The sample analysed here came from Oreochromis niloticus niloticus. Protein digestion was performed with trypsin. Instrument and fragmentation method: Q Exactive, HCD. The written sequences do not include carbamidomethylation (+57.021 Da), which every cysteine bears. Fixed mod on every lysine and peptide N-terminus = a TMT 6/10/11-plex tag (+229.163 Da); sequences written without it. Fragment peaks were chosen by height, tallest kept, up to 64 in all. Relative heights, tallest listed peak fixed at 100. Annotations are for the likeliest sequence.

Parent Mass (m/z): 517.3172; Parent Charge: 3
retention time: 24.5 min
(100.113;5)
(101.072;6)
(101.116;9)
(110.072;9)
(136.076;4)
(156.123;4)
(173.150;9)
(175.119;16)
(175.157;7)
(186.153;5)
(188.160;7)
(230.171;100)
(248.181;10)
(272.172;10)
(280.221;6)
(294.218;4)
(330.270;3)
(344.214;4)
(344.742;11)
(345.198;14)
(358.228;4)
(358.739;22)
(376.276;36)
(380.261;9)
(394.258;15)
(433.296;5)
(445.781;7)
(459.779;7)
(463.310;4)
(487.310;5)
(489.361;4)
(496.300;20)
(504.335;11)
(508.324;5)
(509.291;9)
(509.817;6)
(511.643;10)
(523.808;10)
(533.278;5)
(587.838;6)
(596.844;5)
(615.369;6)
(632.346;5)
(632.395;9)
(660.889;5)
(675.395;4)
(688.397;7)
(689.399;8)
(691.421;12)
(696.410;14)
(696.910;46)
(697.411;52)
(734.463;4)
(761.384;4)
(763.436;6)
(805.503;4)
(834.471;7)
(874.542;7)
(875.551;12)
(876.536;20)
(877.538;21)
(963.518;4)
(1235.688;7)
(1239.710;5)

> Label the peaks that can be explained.
ion	m/z
y_1 +K	376.276
y_2 +Q	504.335
y_3 +Q	632.395
y_4 +M	763.436
y_5 +A	834.471
y_6 +E	963.518
b_1^2 +K	294.218
b_2^2 +E	358.739
b_3^2 +A	394.258
b_4^2 +M	459.779
b_5^2 +Q	523.808
b_6^2 +Q	587.838
y_2-NH3	487.310
y_3-NH3	615.369
parent-NH3^3	511.643
imm Q	101.072
whole tag	230.171

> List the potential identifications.
1. KEAMQQK, firm, 99%

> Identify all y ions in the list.
y1, y2, y3, y4, y5 and y6.

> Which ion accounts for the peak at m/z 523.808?
At m/z 523.808: b_5^2, corresponding to the first 5 residues (KEAMQ), charge 2+.

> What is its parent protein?
U6 snRNA-associated Sm-like protein LSm2 (LSM2, I3KT75), residues 82 to 88.